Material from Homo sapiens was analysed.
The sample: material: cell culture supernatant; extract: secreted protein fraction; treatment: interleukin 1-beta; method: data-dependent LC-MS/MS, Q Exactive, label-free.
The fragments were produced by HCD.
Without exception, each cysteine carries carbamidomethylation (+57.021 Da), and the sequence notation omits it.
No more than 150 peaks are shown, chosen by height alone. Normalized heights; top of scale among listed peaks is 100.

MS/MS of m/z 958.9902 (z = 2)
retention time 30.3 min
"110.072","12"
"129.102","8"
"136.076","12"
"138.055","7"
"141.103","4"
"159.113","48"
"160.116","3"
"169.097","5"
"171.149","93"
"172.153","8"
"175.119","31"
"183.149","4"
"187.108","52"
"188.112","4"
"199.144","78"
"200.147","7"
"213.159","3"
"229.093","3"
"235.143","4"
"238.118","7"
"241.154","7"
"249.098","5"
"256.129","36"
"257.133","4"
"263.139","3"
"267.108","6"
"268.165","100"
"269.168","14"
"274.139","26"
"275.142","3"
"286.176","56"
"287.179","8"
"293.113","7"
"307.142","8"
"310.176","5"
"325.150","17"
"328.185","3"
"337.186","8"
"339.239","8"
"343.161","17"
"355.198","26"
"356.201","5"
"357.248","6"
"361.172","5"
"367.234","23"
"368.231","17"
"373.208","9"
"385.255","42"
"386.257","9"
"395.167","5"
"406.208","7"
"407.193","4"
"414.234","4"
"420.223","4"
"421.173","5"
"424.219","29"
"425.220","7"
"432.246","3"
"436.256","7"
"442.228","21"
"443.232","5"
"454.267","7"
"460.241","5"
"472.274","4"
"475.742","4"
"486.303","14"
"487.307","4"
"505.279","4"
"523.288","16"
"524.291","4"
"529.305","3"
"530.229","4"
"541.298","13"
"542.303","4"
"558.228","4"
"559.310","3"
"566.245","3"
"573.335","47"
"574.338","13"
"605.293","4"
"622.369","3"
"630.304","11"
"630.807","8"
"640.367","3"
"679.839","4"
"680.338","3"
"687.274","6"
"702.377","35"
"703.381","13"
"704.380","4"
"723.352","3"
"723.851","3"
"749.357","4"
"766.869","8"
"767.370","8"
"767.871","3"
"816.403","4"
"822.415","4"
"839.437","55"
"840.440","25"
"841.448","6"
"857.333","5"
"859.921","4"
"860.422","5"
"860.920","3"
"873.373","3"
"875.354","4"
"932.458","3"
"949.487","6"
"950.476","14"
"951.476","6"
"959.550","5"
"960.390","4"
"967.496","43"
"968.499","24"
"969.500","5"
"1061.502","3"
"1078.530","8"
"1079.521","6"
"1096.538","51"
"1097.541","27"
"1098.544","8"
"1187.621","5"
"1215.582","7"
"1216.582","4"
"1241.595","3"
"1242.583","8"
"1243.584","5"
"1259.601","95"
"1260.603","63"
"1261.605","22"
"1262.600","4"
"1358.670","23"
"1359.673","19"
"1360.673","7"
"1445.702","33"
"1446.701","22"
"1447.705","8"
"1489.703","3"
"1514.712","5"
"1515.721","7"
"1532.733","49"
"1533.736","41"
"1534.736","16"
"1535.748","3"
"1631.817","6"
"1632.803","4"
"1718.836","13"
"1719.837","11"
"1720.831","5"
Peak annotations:
* 175.119 = y1
* 385.255 = y3
* 486.303 = y4
* 573.335 = y5
* 702.377 = y6
* 839.437 = y7
* 967.496 = y8
* 1096.538 = y9
* 1259.601 = y10
* 630.304 = y10++
* 1358.670 = y11
* 679.839 = y11++
* 1445.702 = y12
* 723.352 = y12++
* 816.403 = y14++
* 1718.836 = y15
* 859.921 = y15++
* 199.144 = b2
* 286.176 = b3
* 472.274 = b5
* 559.310 = b6
* 950.476 = b9
* 1532.733 = b14
* 766.869 = b14++
* 368.231 = y3-NH3
* 822.415 = y7-NH3
* 949.487 = y8-H2O
* 475.742 = y8-NH3++
* 1241.595 = y10-H2O
* 1242.583 = y10-NH3
* 268.165 = b3-H2O
* 367.234 = b4-H2O
* 454.267 = b5-H2O
* 541.298 = b6-H2O
* 640.367 = b7-H2O
* 1514.712 = b14-H2O
* 171.149 = a2
* 159.113 = int VS-CO
* 169.097 = int VS-H2O
* 187.108 = int VS
* 235.143 = int VY-CO
* 249.098 = int HE-H2O
* 256.129 = int SVS-H2O
* 263.139 = int VY
* 267.108 = int HE
* 274.139 = int SVS
* 293.113 = int YE
* 361.172 = int SVSS
* 373.208 = int VSVS
* 395.167 = int EQH
* 421.173 = int YEQ
* 558.228 = int YEQH
* 110.072 = imm. H
* 136.076 = imm. Y
* 160.116 = int VS-CO isotope
* 172.153 = a2 isotope
* 188.112 = int VS isotope
* 200.147 = b2 isotope
* 257.133 = int SVS-H2O isotope
* 269.168 = b3-H2O isotope
* 275.142 = int SVS isotope
* 287.179 = b3 isotope
* 386.257 = y3 isotope
* 487.307 = y4 isotope
* 542.303 = b6-H2O isotope
* 574.338 = y5 isotope
* 630.807 = y10++ isotope
* 680.338 = y11++ isotope
* 703.381 = y6 isotope
* 704.380 = y6 2nd isotope
* 723.851 = y12++ isotope
* 767.370 = b14++ isotope
* 767.871 = b14++ 2nd isotope
* 840.440 = y7 isotope
* 841.448 = y7 2nd isotope
* 860.422 = y15++ isotope
* 860.920 = y15++ 2nd isotope
* 951.476 = b9 isotope
* 968.499 = y8 isotope
* 969.500 = y8 2nd isotope
* 1097.541 = y9 isotope
* 1098.544 = y9 2nd isotope
* 1243.584 = y10-NH3 isotope
* 1260.603 = y10 isotope
* 1261.605 = y10 2nd isotope
* 1262.600 = y10 3rd isotope
* 1359.673 = y11 isotope
* 1360.673 = y11 2nd isotope
* 1446.701 = y12 isotope
* 1447.705 = y12 2nd isotope
* 1515.721 = b14-H2O isotope
* 1533.736 = b14 isotope
* 1534.736 = b14 2nd isotope
* 1535.748 = b14 3rd isotope
* 1719.837 = y15 isotope
* 1720.831 = y15 2nd isotope
Interpretation: VVSVSSVYEQHESTPLR
Confidence in the match: confident
Mods: none | Molecular formula: C83H133N23O29 | Calculated mass: 1915.9640 Da | Protein's organism: Homo sapiens | Precursor neutral mass: 1915.966 Da | Stretches of unproven order: V4-S5, P15-L16